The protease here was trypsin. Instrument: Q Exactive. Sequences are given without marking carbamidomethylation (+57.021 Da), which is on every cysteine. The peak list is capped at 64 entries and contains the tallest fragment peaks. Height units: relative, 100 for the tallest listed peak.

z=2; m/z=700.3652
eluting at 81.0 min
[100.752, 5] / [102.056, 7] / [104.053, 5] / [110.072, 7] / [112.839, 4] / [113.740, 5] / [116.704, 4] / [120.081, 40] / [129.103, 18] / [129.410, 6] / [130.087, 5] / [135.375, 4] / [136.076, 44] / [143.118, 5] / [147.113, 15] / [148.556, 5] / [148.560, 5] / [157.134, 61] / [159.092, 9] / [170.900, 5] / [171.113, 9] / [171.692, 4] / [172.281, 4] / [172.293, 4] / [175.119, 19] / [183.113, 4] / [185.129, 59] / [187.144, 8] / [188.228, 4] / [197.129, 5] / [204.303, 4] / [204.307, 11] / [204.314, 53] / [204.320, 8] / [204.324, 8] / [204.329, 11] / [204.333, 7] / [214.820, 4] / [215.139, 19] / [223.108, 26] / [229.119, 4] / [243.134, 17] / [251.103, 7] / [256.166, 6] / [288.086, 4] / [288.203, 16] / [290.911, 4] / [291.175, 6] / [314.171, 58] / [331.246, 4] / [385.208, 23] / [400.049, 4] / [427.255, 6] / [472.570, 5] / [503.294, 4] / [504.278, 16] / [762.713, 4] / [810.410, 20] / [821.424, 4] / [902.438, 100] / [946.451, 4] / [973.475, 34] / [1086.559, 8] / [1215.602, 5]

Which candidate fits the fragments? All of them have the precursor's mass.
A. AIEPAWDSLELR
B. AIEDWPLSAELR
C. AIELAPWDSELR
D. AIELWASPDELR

C

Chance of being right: 99%
Interpreted peaks:
902.438  y_7
157.134  a_2
185.129  b_2
314.171  b_3
973.475  y_8
175.119  y_1
215.139  int(IE-CO)
243.134  int(IE)
504.278  y_4
288.203  y_2
159.092  imm W
1086.559  y_9
102.056  imm E
427.255  b_4
1215.602  y_10